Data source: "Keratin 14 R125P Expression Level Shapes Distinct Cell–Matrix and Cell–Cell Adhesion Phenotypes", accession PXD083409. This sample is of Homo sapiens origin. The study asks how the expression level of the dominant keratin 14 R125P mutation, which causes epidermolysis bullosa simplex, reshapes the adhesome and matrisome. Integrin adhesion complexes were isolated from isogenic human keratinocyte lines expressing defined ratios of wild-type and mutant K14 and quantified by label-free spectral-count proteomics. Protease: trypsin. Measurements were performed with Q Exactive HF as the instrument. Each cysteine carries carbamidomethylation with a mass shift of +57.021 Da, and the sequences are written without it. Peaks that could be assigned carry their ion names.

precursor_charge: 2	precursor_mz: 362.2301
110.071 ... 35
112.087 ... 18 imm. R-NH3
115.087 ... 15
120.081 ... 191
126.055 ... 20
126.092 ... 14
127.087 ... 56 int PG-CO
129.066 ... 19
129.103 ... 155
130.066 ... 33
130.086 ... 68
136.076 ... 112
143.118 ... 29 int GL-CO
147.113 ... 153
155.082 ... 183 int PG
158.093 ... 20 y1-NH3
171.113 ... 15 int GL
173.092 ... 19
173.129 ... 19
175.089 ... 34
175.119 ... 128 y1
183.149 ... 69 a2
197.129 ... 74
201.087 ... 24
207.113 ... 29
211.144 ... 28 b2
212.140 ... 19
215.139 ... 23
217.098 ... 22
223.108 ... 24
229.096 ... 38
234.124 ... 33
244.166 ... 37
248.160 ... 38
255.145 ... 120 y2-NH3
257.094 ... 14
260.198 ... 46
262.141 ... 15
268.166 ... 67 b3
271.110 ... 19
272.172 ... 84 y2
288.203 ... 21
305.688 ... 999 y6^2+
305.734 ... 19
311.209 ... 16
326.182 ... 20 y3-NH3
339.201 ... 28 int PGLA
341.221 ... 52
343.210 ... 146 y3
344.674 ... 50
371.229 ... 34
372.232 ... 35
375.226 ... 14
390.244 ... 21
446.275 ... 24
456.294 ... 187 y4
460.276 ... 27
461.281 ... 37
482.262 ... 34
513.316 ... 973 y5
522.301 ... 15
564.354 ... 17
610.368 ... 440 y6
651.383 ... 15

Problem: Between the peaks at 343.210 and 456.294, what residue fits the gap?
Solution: The difference is 113.084, which corresponds to leucine or isoleucine (L/I), residue mass 113.084.

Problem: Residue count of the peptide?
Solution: Residue count: 7.

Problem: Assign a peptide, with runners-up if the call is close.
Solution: IPGLAPR, 99%

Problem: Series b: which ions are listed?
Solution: b2 and b3.

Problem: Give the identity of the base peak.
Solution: The annotation at m/z 305.688 is y6^2+, which stands for the last 6 residues (PGLAPR), charge 2+.

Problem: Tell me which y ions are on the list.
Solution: y1, y2, y3, y4, y5 and y6.